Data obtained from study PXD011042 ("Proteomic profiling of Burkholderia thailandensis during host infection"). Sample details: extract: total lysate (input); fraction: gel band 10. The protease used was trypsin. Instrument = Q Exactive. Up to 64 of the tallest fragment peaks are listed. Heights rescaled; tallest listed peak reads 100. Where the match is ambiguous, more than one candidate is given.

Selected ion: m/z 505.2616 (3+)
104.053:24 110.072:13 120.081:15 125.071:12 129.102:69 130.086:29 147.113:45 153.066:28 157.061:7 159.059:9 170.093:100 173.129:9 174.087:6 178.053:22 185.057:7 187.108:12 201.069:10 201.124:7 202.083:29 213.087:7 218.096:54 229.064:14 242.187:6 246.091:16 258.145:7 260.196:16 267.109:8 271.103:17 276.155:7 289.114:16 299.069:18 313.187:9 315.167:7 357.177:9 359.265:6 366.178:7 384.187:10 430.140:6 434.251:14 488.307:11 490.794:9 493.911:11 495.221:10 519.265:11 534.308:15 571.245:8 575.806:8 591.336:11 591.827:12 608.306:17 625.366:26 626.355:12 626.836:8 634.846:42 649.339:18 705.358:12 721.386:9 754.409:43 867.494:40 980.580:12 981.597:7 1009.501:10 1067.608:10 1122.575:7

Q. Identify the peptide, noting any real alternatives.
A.
* NMSNSLIEHEVIK (prob. 99%)

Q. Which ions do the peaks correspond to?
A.
* 104.05 = imm(M)
* 110.07 = imm(H)
* 129.10 = y1-H2O
* 130.09 = y1-NH3
* 147.11 = y1
* 173.13 = int SL-CO
* 174.09 = int SN-CO
* 201.12 = int SL
* 202.08 = int SN
* 218.10 = a2
* 229.06 = b2-NH3
* 242.19 = y2-H2O
* 246.09 = b2
* 260.20 = y2
* 267.11 = int EH
* 271.10 = int SNS-H2O
* 289.11 = int SNS
* 313.19 = y5++
* 315.17 = int NSL
* 359.27 = y3
* 366.18 = int HEV
* 430.14 = b4-NH3
* 434.25 = y7++
* 488.31 = y4
* 490.79 = y8++
* 495.22 = int EHEV
* 534.31 = y9++
* 591.34 = y10++
* 625.37 = y5
* 634.85 = y11++
* 754.41 = y6
* 867.49 = y7
* 980.58 = y8
* 1067.61 = y9

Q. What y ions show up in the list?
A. y1, y2, y3, y4, y5, y6, y7, y8, y9, y10 and y11.

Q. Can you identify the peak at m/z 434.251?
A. The ion y7++ gives the peak at m/z 434.251; it corresponds to the last 7 residues (IEHEVIK), charge 2+.

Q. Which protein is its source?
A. Large ribosomal subunit protein bL17 (rplQ, Q2SU54, Burkholderia thailandensis), residues 23 to 35.

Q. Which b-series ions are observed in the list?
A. b2.